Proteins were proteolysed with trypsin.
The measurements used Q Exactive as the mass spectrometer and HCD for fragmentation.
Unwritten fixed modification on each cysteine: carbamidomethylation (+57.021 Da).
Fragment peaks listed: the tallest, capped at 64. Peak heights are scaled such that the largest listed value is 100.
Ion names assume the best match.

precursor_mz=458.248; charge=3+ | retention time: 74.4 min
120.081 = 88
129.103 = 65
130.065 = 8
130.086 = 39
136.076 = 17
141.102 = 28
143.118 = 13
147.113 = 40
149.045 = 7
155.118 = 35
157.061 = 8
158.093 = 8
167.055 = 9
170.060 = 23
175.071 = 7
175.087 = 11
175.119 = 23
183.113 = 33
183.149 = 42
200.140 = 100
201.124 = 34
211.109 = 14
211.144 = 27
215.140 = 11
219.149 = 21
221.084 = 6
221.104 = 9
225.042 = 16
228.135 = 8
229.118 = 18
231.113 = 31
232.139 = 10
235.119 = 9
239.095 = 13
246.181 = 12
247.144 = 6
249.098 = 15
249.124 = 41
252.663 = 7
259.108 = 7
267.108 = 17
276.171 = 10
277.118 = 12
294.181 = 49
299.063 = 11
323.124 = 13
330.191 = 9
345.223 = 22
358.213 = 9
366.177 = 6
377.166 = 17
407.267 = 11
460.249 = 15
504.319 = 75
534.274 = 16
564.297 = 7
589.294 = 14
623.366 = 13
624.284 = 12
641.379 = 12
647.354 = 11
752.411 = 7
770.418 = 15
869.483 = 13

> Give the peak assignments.
imm. F	120.081
y1-H2O	129.103
y1-NH3	130.086
y1	147.113
a2	200.140
b2-NH3	211.109
b2	228.135
y4^2	252.663
y2-H2O	276.171
y2	294.181
int PIF	358.213
int VEH	366.177
y3	407.267
y4	504.319
y9-H2O^2	564.297
y5	641.379
y6-H2O	752.411
y6	770.418
y7	869.483

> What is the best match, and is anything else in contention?
NIEFVEHPIFK (confident)

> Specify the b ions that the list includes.
b2.